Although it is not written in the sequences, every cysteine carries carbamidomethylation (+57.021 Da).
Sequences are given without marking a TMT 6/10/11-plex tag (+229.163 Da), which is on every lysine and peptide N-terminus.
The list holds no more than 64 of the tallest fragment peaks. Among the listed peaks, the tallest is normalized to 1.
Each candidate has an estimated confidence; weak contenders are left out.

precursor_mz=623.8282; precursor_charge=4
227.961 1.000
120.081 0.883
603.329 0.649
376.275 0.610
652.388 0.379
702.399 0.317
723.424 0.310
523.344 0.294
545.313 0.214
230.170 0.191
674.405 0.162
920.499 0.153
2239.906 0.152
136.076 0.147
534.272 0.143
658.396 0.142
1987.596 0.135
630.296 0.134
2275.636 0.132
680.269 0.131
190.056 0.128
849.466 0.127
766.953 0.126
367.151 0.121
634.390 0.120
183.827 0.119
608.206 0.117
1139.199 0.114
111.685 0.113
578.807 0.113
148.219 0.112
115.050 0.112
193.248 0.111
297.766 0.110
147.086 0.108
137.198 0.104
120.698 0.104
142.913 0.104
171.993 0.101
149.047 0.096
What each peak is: 376.28 -> y1, 523.34 -> y2, 652.39 -> y3, 723.42 -> y4, 603.33 -> b4, 702.40 -> b5, 849.47 -> b6, 920.50 -> b7, 674.41 -> a5, 120.08 -> imm. F, 230.17 -> intact tag
Putative IDs:
1. ATSNVFAM[Oxidation]FDQAQIAEFK | 90%
Formula: C107[13C]8H176N24[15N]2O33S; Share of listed intensity explained: 48%; Backbone bonds with an ion: 8 of 17; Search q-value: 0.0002; Precursor neutral mass: 2491.284 Da; Order taken from the database: A1-N4, M8-I14

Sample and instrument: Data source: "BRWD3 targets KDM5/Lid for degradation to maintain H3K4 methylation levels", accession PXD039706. Origin (species): Drosophila melanogaster. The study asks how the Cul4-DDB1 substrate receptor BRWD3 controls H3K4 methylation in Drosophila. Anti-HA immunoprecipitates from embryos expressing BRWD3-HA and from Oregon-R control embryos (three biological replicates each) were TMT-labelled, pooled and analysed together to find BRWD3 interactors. Conditions of this sample: material: embryos; time: 18-24 h after egg laying; extract: anti-HA immunoprecipitation; mixed conditions: BRWD3-HA IP and Oregon-R control IP, 3 replicates each. For digestion, trypsin was used. Instrument and fragmentation method: Orbitrap Fusion, HCD.